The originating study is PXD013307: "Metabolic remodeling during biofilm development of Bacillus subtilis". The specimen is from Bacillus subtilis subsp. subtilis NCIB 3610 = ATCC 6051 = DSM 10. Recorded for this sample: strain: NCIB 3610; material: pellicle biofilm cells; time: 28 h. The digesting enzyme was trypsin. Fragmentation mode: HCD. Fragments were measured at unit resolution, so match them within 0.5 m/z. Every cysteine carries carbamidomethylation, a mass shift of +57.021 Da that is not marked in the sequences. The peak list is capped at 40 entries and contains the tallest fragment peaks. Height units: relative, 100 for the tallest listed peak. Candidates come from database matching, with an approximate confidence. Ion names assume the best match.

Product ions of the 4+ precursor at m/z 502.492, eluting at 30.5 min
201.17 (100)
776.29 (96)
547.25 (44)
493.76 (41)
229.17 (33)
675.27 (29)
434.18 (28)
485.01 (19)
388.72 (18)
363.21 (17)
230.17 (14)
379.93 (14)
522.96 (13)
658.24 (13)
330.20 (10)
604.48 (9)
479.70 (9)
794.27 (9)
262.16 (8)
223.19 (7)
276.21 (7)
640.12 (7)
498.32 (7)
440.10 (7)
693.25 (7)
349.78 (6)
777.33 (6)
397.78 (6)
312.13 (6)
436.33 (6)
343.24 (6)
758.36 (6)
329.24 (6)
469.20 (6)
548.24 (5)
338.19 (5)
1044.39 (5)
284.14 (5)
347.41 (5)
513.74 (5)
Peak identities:
338.19,y2
469.20,y3
693.25,y5
794.27,y6
479.70,y7(2+)
1044.39,y8
522.96,y8(2+)
604.48,y9(2+)
658.24,b12(2+)
675.27,y5-H2O
776.29,y6-H2O
201.17,b2-H2O
329.24,b3-H2O
330.20,b3-NH3
Leading candidate: AFKPSPTAYSYTSHMYR, 99%
Mods: none; Calculated mass: 2005.9356 Da; Matched intensity: 49%; Taxon: Bacillus subtilis; Measured neutral mass: 2005.939 Da